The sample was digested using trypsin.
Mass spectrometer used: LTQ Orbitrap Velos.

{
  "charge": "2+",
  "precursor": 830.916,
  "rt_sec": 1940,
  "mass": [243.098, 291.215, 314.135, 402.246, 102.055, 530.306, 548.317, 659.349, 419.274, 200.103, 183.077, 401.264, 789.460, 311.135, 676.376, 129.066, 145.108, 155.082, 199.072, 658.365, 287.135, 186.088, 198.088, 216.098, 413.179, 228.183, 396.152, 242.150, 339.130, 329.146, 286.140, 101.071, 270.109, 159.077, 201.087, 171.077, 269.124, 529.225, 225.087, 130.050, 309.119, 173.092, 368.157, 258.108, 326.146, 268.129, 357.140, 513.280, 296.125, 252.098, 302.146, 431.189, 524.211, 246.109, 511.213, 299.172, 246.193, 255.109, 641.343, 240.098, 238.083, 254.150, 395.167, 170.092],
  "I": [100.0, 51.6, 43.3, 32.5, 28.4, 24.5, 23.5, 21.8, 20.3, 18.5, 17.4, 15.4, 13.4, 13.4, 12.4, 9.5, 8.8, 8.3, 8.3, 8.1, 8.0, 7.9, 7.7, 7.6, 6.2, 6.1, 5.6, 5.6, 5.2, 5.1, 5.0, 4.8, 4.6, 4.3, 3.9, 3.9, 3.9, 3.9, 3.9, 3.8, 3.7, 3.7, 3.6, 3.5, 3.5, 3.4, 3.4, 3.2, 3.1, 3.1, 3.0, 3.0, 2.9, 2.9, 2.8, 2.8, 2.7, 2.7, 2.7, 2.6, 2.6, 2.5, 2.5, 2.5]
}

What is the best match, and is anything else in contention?
(+42.01)-AEAQSGTGQLQEQK(+144.10)
Match confidence: 99%

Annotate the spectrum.
291.22 is y1, 419.27 is y2, 548.32 is y3, 676.38 is y4, 789.46 is y5, 243.10 is b2, 314.14 is b3, 529.23 is b5, 401.26 is y2-H2O, 402.25 is y2-NH3, 530.31 is y3-H2O, 658.37 is y4-H2O, 659.35 is y4-NH3, 225.09 is b2-H2O, 296.13 is b3-H2O, 511.21 is b5-H2O, 286.14 is a3, 159.08 is int. GT, 173.09 is int. EA-CO, 183.08 is int. EA-H2O, 186.09 is int. GQ, 198.09 is int. QS-H2O, 200.10 is int. AQ, 201.09 is int. EA, 216.10 is int. QS, 240.10 is int. QE-H2O, 242.15 is int. QL, 246.11 is int. SGT, 258.11 is int. QE, 269.12 is int. AQS-H2O, 287.14 is int. AQS, 299.17 is int. GQL, 311.14 is int. EAQ-H2O, 329.15 is int. EAQ, 101.07 is immonium Q, 102.06 is immonium E, 145.11 is cleaved tag

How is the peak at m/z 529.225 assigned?
The ion b5 accounts for m/z 529.225: the first 5 residues (AEAQS), charge 1+.

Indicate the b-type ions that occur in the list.
b2, b3 and b5.

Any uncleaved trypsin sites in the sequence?
Missed cleavages: none.

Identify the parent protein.
AP-4 complex accessory subunit RUSC1 (RUSC1, Q9BVN2), residues 471 to 484.